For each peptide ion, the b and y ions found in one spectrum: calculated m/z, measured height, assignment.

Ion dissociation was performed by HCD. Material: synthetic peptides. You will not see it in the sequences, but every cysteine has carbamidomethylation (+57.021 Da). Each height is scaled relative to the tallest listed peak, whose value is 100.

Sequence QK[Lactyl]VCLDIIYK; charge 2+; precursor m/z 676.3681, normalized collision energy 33
147.113 49 y1
310.176 100 y2
329.182 35 b2
423.260 32 y3
428.250 14 b3
536.344 26 y4
651.371 22 y5
764.455 26 y6
1042.560 5 b8

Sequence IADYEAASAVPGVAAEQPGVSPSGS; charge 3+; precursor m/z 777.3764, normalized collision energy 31
106.050 11 y1
163.071 17 y2
185.128 8 b2
250.103 10 y3
300.155 11 b3
347.156 100 y4
434.188 58 y5
463.219 8 b4
533.257 4 y6
592.261 12 b5
663.298 9 b6
687.331 65 y8
734.336 12 b7
815.389 5 y9
821.368 6 b8
892.405 20 b9
944.432 1 y10
991.473 20 b10
1015.469 1 y11
1086.506 2 y12
1088.526 1 b11
1145.547 3 b12
1244.616 1 b13
1315.653 1 b14
1339.649 2 y15

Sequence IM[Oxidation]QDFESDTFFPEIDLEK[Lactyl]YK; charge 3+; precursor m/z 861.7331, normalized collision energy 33
147.113 20 y1
261.127 8 b2
310.176 9 y2
389.185 6 b3
504.212 8 b4
510.292 17 y3
603.816 33 y9(2+)
639.335 19 y4
651.281 11 b5
677.350 5 y10(2+)
752.419 15 y5
780.323 23 b6
867.446 34 y6
980.530 31 y7
982.382 7 b8
1083.430 9 b9
1109.573 19 y8
1206.625 100 y9
1353.694 13 y10

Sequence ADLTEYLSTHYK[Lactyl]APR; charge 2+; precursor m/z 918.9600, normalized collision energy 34
175.119 6 y1
187.071 6 b2
272.172 18 y2
300.155 14 b3
343.209 18 y3
401.203 13 b4
472.751 1 y7(2+)
516.267 7 y8(2+)
530.246 10 b5
543.325 18 y4
572.809 7 y9(2+)
654.341 11 y10(2+)
693.309 7 b6
706.388 31 y5
718.862 5 y11(2+)
769.386 5 y12(2+)
806.393 3 b7
825.928 5 y13(2+)
843.447 37 y6
893.425 1 b8
944.495 33 y7
1031.527 100 y8
1131.532 3 b10
1144.611 64 y9
1294.595 2 b11
1307.674 50 y10
1436.717 29 y11
1494.711 4 b12
1537.765 16 y12
1565.748 1 b13
1650.849 1 y13

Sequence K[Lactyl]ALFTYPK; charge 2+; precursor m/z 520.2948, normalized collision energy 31
147.113 15 y1
244.166 100 y2
272.160 19 b2
385.245 17 b3
407.229 11 y3
420.237 1 y7(2+)
508.277 6 y4
633.361 4 b5
655.345 12 y5
768.429 24 y6
839.466 13 y7

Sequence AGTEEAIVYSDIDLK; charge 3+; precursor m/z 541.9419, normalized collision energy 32
129.066 7 b2
147.113 28 y1
230.114 7 b3
260.197 59 y2
345.687 2 y6(2+)
375.224 19 y3
427.219 7 y7(2+)
488.199 10 b5
488.308 24 y4
559.236 43 b6
603.335 30 y5
633.335 22 y11(2+)
690.367 68 y6
748.380 1 y13(2+)
771.388 14 b8
853.430 100 y7
952.499 17 y8
1065.583 1 y9
1136.620 1 y10

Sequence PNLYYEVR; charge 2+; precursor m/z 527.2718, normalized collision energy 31
175.119 42 y1
212.103 100 b2
274.187 40 y2
325.187 30 b3
403.230 17 y3
421.724 1 y6(2+)
478.745 2 y7(2+)
488.250 4 b4
566.293 71 y4
651.314 1 b5
729.357 66 y5
842.441 56 y6
956.484 63 y7

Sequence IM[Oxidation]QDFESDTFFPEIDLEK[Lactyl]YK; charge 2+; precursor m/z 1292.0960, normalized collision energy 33
147.113 11 y1
261.127 21 b2
389.185 17 b3
504.212 20 b4
510.292 23 y3
639.335 29 y4
752.419 25 y5
780.323 15 b6
867.446 22 y6
1206.625 100 y9
1353.694 43 y10
1500.762 24 y11

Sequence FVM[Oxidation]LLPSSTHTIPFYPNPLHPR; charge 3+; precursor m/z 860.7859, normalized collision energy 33
175.119 11 y1
247.144 11 b2
272.172 14 y2
310.187 1 y5(2+)
394.180 47 b3
409.231 4 y3
415.735 3 y7(2+)
497.267 2 y8(2+)
507.264 17 b4
619.367 10 y5
733.410 3 y6
794.923 2 y13(2+)
830.463 31 y7
888.963 1 y15(2+)
981.005 23 y17(2+)
981.495 25 b17(2+)
993.526 7 y8
1037.547 7 y18(2+)
1094.089 2 y19(2+)
1140.595 5 y9
1167.607 3 y20(2+)
1230.619 2 b11
1237.648 100 y10
1350.732 12 y11
1451.779 10 y12
1588.838 4 y13
1961.983 2 b17

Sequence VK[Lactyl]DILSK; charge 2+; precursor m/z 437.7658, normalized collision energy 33
147.113 39 y1
234.145 100 y2
300.192 38 b2
347.229 48 y3
388.232 13 y6(2+)
415.219 57 b3
460.313 28 y4
528.303 13 b4
775.456 92 y6

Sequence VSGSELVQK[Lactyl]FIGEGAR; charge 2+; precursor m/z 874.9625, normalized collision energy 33
175.119 9 y1
187.108 9 b2
244.129 3 b3
246.156 2 y2
303.178 28 y3
331.161 4 b4
432.220 8 y4
460.204 10 b5
475.259 1 y8(2+)
489.242 62 y5
539.288 1 y9(2+)
573.288 20 b6
602.326 29 y6
672.356 4 b7
749.394 57 y7
800.415 3 b8
949.510 54 y8
1000.531 3 b9
1077.569 100 y9
1176.637 73 y10
1289.721 32 y11
1418.764 12 y12
1505.796 3 y13
1562.817 6 y14
1649.849 2 y15